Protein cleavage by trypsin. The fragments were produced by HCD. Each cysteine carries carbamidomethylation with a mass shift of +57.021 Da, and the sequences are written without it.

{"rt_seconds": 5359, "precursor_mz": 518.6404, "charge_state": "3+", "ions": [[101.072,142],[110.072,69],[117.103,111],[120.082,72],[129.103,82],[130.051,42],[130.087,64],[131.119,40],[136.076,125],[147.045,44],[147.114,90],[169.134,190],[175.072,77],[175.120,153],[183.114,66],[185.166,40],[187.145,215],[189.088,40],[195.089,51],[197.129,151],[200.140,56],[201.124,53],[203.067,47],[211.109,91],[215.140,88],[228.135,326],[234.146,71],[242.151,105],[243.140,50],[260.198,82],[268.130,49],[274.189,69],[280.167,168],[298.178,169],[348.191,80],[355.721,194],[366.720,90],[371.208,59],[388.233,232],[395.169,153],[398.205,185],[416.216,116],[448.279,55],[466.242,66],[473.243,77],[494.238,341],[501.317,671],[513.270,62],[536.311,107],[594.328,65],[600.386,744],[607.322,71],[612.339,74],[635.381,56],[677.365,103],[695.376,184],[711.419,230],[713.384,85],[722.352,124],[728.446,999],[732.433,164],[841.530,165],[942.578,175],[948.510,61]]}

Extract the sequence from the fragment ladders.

Precursor record: m/z 518.6404 | charge 3+ | neutral mass 1552.899 Da.

y ladder (C-terminus first), start = water + proton (19.018):
y1 175.120: +156.102 = R
y2 274.189: +99.069 = V
y3 388.233: +114.044 = N
y4 501.317: +113.084 = L/I
y5 600.386: +99.069 = V
y6 728.446: +128.060 = Q
y7 841.530: +113.084 = L/I
y8 942.578: +101.048 = T
Delta mass, final y ion to intact peptide (MH+): 611.33 = unidentified residues

The b series goes from the N-terminus, and its starting value is a proton (1.007):
b2 228.135: +227.128 = possibly A + R, or L/I + N, or Q + V (order not shown)
b4 416.216: +188.081 = possibly G + M, or S + T (order not shown)
b5 513.270: +97.054 = P
b6 612.339: +99.069 = V
b7 713.384: +101.045 = T

Putting the steps together: (227.128 Da)(188.081 Da)PVTLQVLNVR. This is not a full sequence. L is written for L/I.

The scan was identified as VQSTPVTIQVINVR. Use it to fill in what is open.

227.128: VQ, 227.127 by calculation
188.081: ST, 188.080 by calculation
The whole peptide comes to 1552.894 Da, against 1552.899 measured.

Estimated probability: 99%
Fragment matches:
m/z 101.072: imm Q
m/z 169.134: int PV-CO
m/z 175.120: y1
m/z 183.114: int VT-H2O
m/z 187.145: int TI-CO
m/z 189.088: int ST
m/z 197.129: int PV
m/z 200.140: a2
m/z 201.124: int VT
m/z 211.109: b2-NH3
m/z 215.140: int TI
m/z 228.135: b2
m/z 242.151: int IQ
m/z 274.189: y2
m/z 280.167: int TPV-H2O
m/z 298.178: int TPV
m/z 371.208: y3-NH3
m/z 388.233: y3
m/z 398.205: b4-H2O
m/z 416.216: b4
m/z 501.317: y4
m/z 513.270: b5
m/z 594.328: b6-H2O
m/z 600.386: y5
m/z 612.339: b6
m/z 695.376: b7-H2O
m/z 711.419: y6-NH3
m/z 713.384: b7
m/z 728.446: y6
m/z 841.530: y7
m/z 942.578: y8